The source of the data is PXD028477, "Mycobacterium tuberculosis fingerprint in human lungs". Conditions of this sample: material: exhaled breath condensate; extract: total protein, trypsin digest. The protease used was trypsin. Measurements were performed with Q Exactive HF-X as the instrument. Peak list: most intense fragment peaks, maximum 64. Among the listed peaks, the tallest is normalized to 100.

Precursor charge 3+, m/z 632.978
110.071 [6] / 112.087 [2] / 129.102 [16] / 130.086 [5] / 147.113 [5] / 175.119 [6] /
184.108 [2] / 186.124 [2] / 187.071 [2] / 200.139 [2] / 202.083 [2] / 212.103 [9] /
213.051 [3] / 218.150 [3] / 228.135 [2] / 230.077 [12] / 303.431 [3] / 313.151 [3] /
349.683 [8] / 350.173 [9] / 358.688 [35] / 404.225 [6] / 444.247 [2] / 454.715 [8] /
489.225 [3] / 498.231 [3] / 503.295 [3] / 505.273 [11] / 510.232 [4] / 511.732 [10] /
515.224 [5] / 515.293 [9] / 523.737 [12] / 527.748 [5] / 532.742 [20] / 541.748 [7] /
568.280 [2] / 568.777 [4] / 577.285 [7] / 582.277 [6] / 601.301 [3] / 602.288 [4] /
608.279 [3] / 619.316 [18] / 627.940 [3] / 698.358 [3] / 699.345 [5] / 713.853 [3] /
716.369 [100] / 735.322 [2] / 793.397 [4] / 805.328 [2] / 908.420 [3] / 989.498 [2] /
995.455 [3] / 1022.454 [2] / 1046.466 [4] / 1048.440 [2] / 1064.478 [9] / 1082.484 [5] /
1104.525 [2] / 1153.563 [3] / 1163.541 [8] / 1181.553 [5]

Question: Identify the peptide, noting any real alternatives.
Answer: DNLQHK[Carbamidomethyl]DSSVPNTGTAR, fairly confident

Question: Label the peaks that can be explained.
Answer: 175.119 (y1) | 404.225 (y4) | 505.273 (y5) | 619.316 (y6) | 716.369 (y7) | 358.688 (y7 2+) | 989.498 (y10) | 1104.525 (y11) | 713.853 (y13 2+) | 230.077 (b2) | 608.279 (b5) | 793.397 (b6) | 908.420 (b7) | 454.715 (b7 2+) | 995.455 (b8) | 498.231 (b8 2+) | 1082.484 (b9) | 541.748 (b9 2+) | 1181.553 (b10) | 601.301 (y6-H2O) | 602.288 (y6-NH3) | 698.358 (y7-H2O) | 699.345 (y7-NH3) | 349.683 (y7-H2O 2+) | 350.173 (y7-NH3 2+) | 213.051 (b2-NH3) | 489.225 (b8-H2O 2+) | 1064.478 (b9-H2O) | 532.742 (b9-H2O 2+) | 1163.541 (b10-H2O) | 582.277 (b10-H2O 2+) | 202.083 (a2) | 1153.563 (a10) | 184.108 (int PN-CO) | 200.139 (int NL-CO) | 212.103 (int PN) | 228.135 (int NL) | 313.151 (int PNT) | 110.071 (imm. H) | 112.087 (imm. R-NH3)

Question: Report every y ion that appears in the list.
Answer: y1, y4, y5, y6, y7, y10, y11 and y13.

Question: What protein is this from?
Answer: Complement C5 (C5, P01031, Homo sapiens), residues 1230 to 1246.

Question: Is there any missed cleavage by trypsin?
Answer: Missed cleavages: none.

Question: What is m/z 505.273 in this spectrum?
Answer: For m/z 505.273, the assignment is y5: the last 5 residues (TGTAR), charge 1+.